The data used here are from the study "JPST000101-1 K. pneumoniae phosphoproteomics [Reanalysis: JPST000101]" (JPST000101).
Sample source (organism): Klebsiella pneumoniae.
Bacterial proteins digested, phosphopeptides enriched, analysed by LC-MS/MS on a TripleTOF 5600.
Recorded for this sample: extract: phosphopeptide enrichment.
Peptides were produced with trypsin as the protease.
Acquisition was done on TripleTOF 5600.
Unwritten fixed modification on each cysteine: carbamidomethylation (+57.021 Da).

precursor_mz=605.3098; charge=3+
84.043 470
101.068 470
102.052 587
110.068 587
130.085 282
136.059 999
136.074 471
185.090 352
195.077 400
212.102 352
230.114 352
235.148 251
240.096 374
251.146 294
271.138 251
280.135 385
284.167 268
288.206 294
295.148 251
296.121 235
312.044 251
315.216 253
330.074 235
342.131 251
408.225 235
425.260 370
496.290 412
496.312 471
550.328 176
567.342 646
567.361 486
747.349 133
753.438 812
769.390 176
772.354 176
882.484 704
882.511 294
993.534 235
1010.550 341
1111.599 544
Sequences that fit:
1) SGEQTTVTQESVAAHLR	99%
Mods: none
Formula: C74H124N24O29
Calculated mass: 1812.8966 Da
Matched intensity: 31%
Cleavages seen: 8 of 16
Order taken from the database: S1-V7, S11-V12, L16-R17
Identified fragments:
  753.44 y7
  882.48 y8
  567.34 y5
  1111.60 y10
  496.29 y4
  425.26 y3
  1010.55 y9
  288.21 y2
  284.17 y5^2
  993.53 y9-NH3